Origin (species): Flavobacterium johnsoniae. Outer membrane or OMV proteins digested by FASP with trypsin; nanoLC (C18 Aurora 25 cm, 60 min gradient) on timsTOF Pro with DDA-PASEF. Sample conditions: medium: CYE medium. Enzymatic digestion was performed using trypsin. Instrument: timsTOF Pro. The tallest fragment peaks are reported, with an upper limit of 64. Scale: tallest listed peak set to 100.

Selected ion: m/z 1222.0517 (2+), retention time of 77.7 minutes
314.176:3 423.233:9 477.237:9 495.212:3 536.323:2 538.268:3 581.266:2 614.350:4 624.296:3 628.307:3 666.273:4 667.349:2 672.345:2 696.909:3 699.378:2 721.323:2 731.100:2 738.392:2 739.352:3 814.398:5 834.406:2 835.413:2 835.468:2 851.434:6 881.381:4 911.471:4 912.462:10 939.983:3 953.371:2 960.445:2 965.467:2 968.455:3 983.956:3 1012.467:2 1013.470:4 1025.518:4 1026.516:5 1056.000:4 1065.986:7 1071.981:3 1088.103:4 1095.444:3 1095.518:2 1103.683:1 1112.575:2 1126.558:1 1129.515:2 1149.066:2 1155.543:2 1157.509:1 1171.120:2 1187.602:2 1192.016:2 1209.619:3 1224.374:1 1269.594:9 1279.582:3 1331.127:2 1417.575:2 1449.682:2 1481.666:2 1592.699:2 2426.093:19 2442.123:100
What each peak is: [(423.233, "y3 +FTR"), (536.323, "y4 +I"), (699.378, "y5 +Y"), (814.398, "y6 +D"), (911.471, "y7 +P"), (1155.543, "y9 +EN(deam)"), (1269.594, "y10 +N"), (1592.699, "y12 +C(cam)Y"), (983.956, "y15++ +FNL"), (314.176, "b3 +ALE"), (477.237, "b4 +Y"), (624.296, "b5 +F"), (851.434, "b7 +NL"), (721.323, "b6-NH3"), (834.406, "b7-NH3"), (1157.509, "b9-NH3")]
Interpretation: ALEYFNLC(cam)YNEN(deam)PDYIFTR
Reliability: unlikely, 35%
Alternatives: something unlisted, likely, 65%